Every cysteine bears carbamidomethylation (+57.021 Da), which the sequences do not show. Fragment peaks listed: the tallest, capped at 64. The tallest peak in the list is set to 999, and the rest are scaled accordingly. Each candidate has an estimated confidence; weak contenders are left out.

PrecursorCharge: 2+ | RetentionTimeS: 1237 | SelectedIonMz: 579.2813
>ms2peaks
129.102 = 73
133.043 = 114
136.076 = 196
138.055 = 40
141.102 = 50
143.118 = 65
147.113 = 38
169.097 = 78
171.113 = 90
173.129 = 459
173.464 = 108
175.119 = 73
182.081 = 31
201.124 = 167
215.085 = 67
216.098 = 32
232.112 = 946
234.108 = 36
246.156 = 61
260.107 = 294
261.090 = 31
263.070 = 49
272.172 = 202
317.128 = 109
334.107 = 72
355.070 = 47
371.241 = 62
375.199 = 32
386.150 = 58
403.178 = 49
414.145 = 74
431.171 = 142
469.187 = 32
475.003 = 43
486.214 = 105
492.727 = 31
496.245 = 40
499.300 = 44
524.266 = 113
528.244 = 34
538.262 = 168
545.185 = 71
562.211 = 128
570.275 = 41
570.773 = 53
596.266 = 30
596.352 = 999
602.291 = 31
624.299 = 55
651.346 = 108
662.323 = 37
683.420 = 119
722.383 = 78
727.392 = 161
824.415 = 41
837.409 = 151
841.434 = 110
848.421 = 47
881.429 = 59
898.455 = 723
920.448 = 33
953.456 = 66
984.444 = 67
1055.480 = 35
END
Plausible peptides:
- CVGNMPGAVPR	99%
Molecular formula: C47H80N16O14S2
Theoretical neutral mass: 1156.5481 Da
Error: -0.1 ppm
Bond coverage: 8 of 10
Neutral mass: 1156.548 Da
Residues the ladder does not order: C1-V2, G7-A8
Explained peaks:
* 133.043 = a1
* 143.118 = int(AV-CO)
* 171.113 = int(AV)
* 175.119 = y1
* 232.112 = a2
* 260.107 = b2
* 272.172 = y2
* 317.128 = b3
* 371.241 = y3
* 403.178 = a4
* 414.145 = b4-NH3
* 431.171 = b4
* 499.300 = y5
* 545.185 = b5-NH3
* 562.211 = b5
* 570.275 = precursor-H2O++
* 570.773 = precursor-NH3++
* 596.352 = y6
* 727.392 = y7
* 824.415 = y8-NH3
* 841.434 = y8
* 881.429 = y9-NH3
* 898.455 = y9

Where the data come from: The digesting enzyme was trypsin. How were the spectra acquired? On Orbitrap Fusion, using HCD.